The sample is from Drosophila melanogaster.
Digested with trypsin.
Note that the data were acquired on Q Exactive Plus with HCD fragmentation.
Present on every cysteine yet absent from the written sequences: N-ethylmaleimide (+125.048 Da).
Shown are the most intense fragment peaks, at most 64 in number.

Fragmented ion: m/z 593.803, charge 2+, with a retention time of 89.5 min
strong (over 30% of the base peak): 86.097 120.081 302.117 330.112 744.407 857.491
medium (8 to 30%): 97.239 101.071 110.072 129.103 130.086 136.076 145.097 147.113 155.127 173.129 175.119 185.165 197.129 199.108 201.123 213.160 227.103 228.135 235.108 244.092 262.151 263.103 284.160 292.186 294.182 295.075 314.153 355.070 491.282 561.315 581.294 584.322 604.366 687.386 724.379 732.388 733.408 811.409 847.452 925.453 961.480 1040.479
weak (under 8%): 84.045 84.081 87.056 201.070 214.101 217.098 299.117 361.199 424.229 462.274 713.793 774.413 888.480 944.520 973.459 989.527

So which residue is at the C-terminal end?
The residue is lysine (K).

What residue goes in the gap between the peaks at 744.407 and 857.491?
A residue mass of 113.084, that of leucine or isoleucine (L/I), matches the observed gap of 113.084.

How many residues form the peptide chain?
Peptide length = 10 residues.

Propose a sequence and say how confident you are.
{"TCLGPQAMLK": "99%"}

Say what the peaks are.
ion	m/z
imm L/I	86.097
y7	744.407
b2	330.112
a2	302.117
y8	857.491
y1	147.113
y6	687.386
y1-18	129.103
y1-17	130.086
imm Q	101.071
imm K-17	84.081
y4	462.274
imm Q-17	84.045
Likely co-fragmented peptide: FDNSYSIWR, 2+, precursor 594.28. Ions: y1 175.119, b2 263.103, y2 361.199, y4 561.315, y5 724.379, y6 811.409, y7 925.453, y8 1040.479